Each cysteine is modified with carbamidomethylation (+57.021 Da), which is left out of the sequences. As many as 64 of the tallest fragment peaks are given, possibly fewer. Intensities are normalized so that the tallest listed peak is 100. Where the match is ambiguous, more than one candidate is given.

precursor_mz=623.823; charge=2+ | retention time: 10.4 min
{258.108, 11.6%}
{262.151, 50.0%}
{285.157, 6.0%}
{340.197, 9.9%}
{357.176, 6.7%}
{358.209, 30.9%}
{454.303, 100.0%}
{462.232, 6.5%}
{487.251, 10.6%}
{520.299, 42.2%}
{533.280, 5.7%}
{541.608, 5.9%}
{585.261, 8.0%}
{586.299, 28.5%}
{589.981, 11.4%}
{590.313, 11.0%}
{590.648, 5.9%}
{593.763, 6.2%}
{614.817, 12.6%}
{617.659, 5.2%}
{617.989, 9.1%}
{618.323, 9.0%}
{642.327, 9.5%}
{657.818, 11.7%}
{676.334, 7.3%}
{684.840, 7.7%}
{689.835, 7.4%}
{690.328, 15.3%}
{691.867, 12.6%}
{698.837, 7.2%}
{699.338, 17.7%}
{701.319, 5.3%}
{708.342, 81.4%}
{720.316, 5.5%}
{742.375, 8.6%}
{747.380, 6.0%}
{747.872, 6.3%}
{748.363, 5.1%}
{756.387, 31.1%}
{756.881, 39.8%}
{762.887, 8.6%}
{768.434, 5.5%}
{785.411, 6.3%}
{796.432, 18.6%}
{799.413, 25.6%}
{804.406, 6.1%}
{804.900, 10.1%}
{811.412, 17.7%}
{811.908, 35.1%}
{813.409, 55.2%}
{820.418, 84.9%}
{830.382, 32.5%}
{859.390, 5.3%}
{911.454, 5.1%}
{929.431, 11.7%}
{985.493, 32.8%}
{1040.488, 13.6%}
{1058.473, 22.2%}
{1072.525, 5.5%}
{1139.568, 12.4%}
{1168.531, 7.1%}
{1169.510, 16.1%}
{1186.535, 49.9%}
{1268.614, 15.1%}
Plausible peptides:
* VASIREEAESR (90%)
Monoisotopic mass: 1245.6313 Da; Bond coverage: 4 of 10; Precursor neutral mass: 1245.631 Da; Residues whose order the peaks leave open: V1-R5, A8-E9
Annotated peaks: y2 = 262.151; y4 = 462.232; y6 = 720.316; b7 = 785.411; b9 = 985.493; b10 = 1072.525; y7-NH3 = 859.390; p-H2O++ = 614.817

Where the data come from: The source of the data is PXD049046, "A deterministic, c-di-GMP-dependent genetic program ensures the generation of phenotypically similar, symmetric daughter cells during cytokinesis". The sample originates from Myxococcus xanthus. Sample details: material: cells; treatment: biotin 100 µM and cephalexin 35 µg/ml; time: 4 h; medium: 1% CTT liquid medium; extract: streptavidin enrichment of biotinylated proteins, on-bead tryptic digest. The protein sample was treated with trypsin for digestion. Recorded with HCD fragmentation (instrument: Orbitrap Exploris 480).